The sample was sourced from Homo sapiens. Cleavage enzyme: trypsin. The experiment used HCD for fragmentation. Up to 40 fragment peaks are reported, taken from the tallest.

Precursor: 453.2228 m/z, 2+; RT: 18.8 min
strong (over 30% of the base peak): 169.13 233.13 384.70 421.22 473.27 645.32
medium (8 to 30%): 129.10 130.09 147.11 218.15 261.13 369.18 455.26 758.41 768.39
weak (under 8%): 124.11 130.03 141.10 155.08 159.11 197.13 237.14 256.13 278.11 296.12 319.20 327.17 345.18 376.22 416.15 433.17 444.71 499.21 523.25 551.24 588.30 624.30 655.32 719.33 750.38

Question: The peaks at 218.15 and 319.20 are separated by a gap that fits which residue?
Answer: Gap: 101.05 | Match: threonine (T) | Residue mass: 101.05

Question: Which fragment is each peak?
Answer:
- y1 +K, 147.11
- y2 +A, 218.15
- y3 +T, 319.20
- y4 +G, 376.22
- y5 +P, 473.27
- y5 2+, 237.14
- y6 +D, 588.30
- y7 +G, 645.32
- y8 +L, 758.41
- b2 +M(ox)L, 261.13
- b4 +GD, 433.17
- y1-H2O, 129.10
- y1-NH3, 130.09
- y5-H2O, 455.26
- b2-CH4SO, 197.13
- b4-CH4SO, 369.18
- b7-CH4SO, 624.30
- a2, 233.13
- p-CH4SO 2+, 421.22
- p-NH3 2+, 444.71
- internal-PG, 155.08
- internal-PGT, 256.13
- internal-PGTA, 327.17

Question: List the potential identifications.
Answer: M(ox)LGDPGTAK - near certain

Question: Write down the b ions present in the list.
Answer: b2 and b4.